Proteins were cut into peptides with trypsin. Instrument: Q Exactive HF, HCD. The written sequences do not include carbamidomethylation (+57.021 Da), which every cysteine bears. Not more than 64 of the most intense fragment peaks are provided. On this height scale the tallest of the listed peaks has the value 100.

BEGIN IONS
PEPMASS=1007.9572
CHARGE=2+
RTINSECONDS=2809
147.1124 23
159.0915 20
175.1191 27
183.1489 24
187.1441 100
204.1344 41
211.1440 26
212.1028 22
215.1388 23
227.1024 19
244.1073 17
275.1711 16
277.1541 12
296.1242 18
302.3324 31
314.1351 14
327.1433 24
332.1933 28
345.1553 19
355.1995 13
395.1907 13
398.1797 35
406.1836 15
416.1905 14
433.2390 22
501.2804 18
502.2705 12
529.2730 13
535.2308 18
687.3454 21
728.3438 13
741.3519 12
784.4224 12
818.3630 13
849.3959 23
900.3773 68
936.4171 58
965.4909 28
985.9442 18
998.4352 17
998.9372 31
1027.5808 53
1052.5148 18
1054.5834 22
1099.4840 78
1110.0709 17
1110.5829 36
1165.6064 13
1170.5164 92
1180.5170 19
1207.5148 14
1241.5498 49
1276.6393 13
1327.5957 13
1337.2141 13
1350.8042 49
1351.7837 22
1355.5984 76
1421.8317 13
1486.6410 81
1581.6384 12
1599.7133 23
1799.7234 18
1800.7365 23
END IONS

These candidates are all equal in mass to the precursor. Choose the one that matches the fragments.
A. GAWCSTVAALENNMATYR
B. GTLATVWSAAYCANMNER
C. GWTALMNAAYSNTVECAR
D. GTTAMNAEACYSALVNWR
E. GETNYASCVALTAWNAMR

GWTALMNAAYSNTVECAR, candidate C. The b and y ions that match come to 2 for A, 1 for B, 15 for C, 1 for D and 2 for E.

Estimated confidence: 0.99
Peaks accounted for: 175.1191 -> y1, 406.1836 -> y3, 535.2308 -> y4, 849.3959 -> y7, 936.4171 -> y8, 1099.4840 -> y9, 1170.5164 -> y10, 1241.5498 -> y11, 1355.5984 -> y12, 1486.6410 -> y13, 1599.7133 -> y14, 244.1073 -> b2, 345.1553 -> b3, 416.1905 -> b4, 529.2730 -> b5, 327.1433 -> b3-H2O, 398.1797 -> b4-H2O, 501.2804 -> a5, 998.9372 -> parent-H2O(2+), 159.0915 -> W immonium